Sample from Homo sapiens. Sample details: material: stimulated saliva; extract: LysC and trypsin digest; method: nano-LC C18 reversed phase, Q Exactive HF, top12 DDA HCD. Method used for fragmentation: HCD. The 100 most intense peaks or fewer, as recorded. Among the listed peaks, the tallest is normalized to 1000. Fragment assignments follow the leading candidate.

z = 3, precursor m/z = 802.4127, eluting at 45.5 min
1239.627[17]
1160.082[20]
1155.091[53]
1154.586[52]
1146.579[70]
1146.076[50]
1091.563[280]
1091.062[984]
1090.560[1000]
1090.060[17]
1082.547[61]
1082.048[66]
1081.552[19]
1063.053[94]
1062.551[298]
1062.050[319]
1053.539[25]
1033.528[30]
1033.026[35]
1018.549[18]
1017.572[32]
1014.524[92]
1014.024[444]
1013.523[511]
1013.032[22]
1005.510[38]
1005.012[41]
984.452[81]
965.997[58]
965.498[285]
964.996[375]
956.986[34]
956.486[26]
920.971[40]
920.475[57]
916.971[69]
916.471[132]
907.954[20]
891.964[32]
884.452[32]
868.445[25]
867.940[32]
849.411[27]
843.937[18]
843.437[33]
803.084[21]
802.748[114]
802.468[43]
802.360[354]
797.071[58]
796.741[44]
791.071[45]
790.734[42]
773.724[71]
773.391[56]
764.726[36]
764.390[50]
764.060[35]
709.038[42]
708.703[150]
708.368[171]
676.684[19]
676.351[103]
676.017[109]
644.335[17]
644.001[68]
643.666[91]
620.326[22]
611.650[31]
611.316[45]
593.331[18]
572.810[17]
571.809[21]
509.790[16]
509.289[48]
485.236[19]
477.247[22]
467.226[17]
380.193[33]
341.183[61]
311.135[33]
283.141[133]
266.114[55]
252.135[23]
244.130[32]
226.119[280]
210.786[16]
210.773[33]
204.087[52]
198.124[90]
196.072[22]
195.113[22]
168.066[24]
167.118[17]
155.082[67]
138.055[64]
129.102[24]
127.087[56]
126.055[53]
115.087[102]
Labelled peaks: y_2 (244.13), y_3 (341.18), y_8 (849.41), y_11 (1239.63), y_16++ (867.94), y_17++ (916.47), y_18++ (965.00), y_19++ (1013.52), y_20++ (1062.05), y_20+++ (708.37), y_21++ (1090.56), y_22++ (1154.59), b_2 (226.12), b_3 (283.14), b_4 (380.19), b_5 (477.25), b_20++ (1033.03), b_21++ (1081.55), y_17-NH3++ (907.95), y_18-NH3++ (956.49), y_19-NH3++ (1005.01), y_20-NH3++ (1053.54), y_21-NH3++ (1082.05), y_22-NH3++ (1146.08), b_3-NH3 (266.11), a_2 (198.12), p-NH3+++ (796.74), int GP-CO (127.09), int GP (155.08), int PP-CO (167.12), int PP (195.11), int GPP (252.14), y_20+++ isotope (708.70), y_20+++ 2nd isotope (709.04), p-NH3+++ isotope (797.07), y_16++ isotope (868.45), y_17++ isotope (916.97), y_18-NH3++ isotope (956.99), y_18++ isotope (965.50), y_18++ 2nd isotope (966.00), y_19-NH3++ isotope (1005.51), y_19++ isotope (1014.02), y_19++ 2nd isotope (1014.52), b_20++ isotope (1033.53), y_20++ isotope (1062.55), y_20++ 2nd isotope (1063.05), y_21-NH3++ isotope (1082.55), y_21++ isotope (1091.06), y_21++ 2nd isotope (1091.56), y_22-NH3++ isotope (1146.58), y_22++ isotope (1155.09)
Peptide candidates: {"PQGPPPPPQGGRPHRPPQ(+0.98)GQPPQ": 0.55, "PQGPPPPPQGGRPHRPPQGQ(+0.98)PPQ": 0.45}
Localization is not certain.
Species: Homo sapiens